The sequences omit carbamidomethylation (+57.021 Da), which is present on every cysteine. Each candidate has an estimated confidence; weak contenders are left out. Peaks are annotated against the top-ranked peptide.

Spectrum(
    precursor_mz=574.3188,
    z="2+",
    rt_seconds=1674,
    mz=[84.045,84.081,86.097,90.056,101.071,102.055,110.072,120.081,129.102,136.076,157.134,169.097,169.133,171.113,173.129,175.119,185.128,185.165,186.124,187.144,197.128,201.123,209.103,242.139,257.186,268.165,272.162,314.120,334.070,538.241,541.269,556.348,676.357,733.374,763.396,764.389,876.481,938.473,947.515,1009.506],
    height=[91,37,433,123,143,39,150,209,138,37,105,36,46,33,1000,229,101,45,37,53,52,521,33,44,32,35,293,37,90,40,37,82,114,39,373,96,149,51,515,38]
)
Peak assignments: 84.045 -> immonium E-H2O; 86.097 -> immonium L/I; 102.055 -> immonium E; 157.134 -> int AL-CO; 171.113 -> int VA; 173.129 -> a2; 175.119 -> y1; 185.128 -> int AL; 201.123 -> b2; 272.162 -> b3; 676.357 -> y6; 763.396 -> y7; 876.481 -> y8; 947.515 -> y9
Call: TVALSTSLAER (prob. 99%)
Mods: none
Formula: C48H86N14O18
Calculated mass: 1146.6245 Da
Error: -1.2 ppm
From protein: Permease (MXAN_1605, Q1DBW6)
Organism: Myxococcus xanthus

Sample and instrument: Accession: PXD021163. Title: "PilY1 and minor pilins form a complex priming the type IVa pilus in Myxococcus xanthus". The sample material stems from Myxococcus xanthus DK 1622. Experimental condition: strain: DK1622 derivative. Protease used: trypsin. Instrument: Q Exactive.